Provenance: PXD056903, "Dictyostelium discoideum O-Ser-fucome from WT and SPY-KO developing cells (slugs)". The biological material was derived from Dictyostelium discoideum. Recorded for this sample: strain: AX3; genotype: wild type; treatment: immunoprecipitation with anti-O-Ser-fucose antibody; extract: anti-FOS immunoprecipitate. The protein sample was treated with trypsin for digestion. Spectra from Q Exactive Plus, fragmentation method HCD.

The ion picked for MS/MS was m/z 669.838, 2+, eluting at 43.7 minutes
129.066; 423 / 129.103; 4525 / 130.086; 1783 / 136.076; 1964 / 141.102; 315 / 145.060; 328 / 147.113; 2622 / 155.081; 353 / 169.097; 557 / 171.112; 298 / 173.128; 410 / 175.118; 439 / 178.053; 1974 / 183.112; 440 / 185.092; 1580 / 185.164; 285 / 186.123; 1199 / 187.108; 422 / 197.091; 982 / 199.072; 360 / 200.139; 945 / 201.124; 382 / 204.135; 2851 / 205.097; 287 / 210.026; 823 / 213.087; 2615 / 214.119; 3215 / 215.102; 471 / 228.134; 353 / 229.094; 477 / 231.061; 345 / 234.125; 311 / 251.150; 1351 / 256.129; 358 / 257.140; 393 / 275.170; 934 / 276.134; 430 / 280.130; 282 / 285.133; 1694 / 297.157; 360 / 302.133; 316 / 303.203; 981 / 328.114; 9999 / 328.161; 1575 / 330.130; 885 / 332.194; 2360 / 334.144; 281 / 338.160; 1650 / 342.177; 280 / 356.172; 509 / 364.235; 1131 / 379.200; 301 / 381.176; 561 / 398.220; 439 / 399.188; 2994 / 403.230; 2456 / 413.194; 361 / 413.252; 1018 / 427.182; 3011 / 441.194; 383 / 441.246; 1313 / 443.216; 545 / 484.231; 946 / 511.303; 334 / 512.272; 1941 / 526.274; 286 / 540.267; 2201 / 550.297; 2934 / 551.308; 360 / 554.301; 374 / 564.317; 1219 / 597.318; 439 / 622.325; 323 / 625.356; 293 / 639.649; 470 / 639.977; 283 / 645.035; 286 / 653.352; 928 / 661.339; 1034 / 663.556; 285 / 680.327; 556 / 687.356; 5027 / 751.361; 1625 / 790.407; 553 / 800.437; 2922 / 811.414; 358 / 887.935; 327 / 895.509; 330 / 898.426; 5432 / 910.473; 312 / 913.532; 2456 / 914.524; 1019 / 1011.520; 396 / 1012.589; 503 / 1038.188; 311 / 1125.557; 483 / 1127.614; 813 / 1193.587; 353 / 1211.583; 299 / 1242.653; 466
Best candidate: VNNIFADFDGVK
Probability correct: 95%
Chemical formula: C61H91N15O19; Monoisotopic mass: 1337.6616 Da; Matched intensity: 25%; Bond coverage: 7 of 11; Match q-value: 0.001
Explained peaks: y1-18 129.103, y1-17 130.086, y1 147.113, a2 186.123, b2-17 197.091, b2 214.119, y3 303.203, b3 328.161, a4 413.252, b4 441.246, y6 680.327, y7 751.361, y8 898.426, y9 1011.520, y10 1125.557